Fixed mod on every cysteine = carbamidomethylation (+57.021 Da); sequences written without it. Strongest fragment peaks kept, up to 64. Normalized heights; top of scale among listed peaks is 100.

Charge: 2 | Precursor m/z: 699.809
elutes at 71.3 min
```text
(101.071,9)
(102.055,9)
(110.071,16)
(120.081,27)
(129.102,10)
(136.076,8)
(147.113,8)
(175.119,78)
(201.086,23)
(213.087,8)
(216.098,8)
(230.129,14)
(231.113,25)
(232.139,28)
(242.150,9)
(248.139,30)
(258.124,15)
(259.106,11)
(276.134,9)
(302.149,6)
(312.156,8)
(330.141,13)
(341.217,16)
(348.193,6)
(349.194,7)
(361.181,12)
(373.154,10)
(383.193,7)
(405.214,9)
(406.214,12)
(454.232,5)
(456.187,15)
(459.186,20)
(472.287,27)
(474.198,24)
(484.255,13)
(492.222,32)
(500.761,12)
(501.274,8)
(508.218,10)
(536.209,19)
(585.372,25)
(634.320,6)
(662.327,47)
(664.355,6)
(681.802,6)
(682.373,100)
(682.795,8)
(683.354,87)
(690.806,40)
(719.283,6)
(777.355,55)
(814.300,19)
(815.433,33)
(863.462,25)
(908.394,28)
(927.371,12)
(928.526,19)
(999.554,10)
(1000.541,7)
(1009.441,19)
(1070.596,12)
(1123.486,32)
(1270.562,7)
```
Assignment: QFNTMDGIMEGR, probability 0.99
Modified residues: none
Formula: C57H91N17O20S2
Theoretical neutral mass: 1397.6068 Da
Share of listed intensity explained: 43%
Cleavages seen: 10 of 11
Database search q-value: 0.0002
Source protein: H(+)-exporting diphosphatase (AXG93_4689s1650, A0A176WKK0)
Location: 610-621
Order not shown by the fragments: G7-I8
Assignments: 175.119 [y1], 777.355 [y7], 662.327 [y6], 690.806 [prec-H2O^2], 1123.486 [y10], 492.222 [y4], 248.139 [a2], 232.139 [y2], 908.394 [y8], 120.081 [F immonium], 474.198 [b4-NH3], 1009.441 [y9], 258.124 [b2-H2O], 361.181 [y3], 259.106 [b2-NH3], 373.154 [b3-NH3], 102.055 [E immonium], 276.134 [b2], 101.071 [a1], 216.098 [int NT], 1270.562 [y11], 719.283 [b6-H2O]

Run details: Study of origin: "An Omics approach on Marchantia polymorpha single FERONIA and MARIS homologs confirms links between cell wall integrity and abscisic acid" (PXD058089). The sample was sourced from Marchantia polymorpha. Cleavage enzyme: trypsin. Spectra were recorded on Q Exactive Plus using HCD fragmentation.